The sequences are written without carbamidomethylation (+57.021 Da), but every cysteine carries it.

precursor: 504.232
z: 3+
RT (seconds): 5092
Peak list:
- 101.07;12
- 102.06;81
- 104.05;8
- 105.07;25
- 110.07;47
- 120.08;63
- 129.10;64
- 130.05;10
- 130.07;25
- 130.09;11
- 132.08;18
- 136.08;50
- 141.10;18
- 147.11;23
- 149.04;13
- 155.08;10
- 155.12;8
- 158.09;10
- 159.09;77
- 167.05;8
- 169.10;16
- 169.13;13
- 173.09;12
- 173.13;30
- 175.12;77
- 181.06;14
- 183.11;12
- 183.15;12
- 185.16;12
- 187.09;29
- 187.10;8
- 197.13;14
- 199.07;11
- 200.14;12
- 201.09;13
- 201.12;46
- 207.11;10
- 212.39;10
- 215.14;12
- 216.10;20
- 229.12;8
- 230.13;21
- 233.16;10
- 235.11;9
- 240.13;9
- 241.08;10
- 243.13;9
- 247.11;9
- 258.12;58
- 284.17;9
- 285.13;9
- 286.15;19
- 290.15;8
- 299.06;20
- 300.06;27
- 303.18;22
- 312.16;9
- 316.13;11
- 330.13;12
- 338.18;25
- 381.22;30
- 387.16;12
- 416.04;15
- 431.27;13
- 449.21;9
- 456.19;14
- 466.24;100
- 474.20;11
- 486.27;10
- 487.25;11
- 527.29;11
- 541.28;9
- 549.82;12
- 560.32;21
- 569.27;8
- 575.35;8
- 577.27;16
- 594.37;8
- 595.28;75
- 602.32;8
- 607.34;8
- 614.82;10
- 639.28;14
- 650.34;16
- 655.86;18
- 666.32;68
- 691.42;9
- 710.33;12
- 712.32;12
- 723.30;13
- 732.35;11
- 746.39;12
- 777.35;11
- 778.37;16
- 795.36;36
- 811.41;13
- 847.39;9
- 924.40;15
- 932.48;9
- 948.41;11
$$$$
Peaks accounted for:
| m/z | ion |
|---|---|
| 175.12 | y1 +R |
| 303.18 | y2 +Q |
| 466.24 | y3 +Y |
| 595.28 | y4 +E |
| 666.32 | y5 +A |
| 795.36 | y6 +E |
| 924.40 | y7 +E |
| 258.12 | b2 +AW |
| 387.16 | b3 +E |
| 474.20 | b4 +S |
| 158.09 | y1-NH3 |
| 286.15 | y2-NH3 |
| 449.21 | y3-NH3 |
| 577.27 | y4-H2O |
| 777.35 | y6-H2O |
| 456.19 | b4-H2O |
| 569.27 | b5-H2O |
| 230.13 | a2 |
| 330.13 | int(EEA) |
| 101.07 | immonium Q |
| 102.06 | immonium E |
| 136.08 | immonium Y |
| 159.09 | immonium W |
Top candidate: AWESLEEAEYQR - firm
Bonds covered: 10 of 11 | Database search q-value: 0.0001 | Source protein: Spectrin beta chain, erythrocytic (Sptb, P15508) | Location: 395-406 | Taxon: Mus musculus

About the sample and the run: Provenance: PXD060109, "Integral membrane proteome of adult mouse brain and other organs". Sample: Mus musculus. Sample conditions: genotype: wild type; material: spleen; extract: integral membrane fraction (carbonate-extracted); time: adult. Peptides were generated by digestion with trypsin.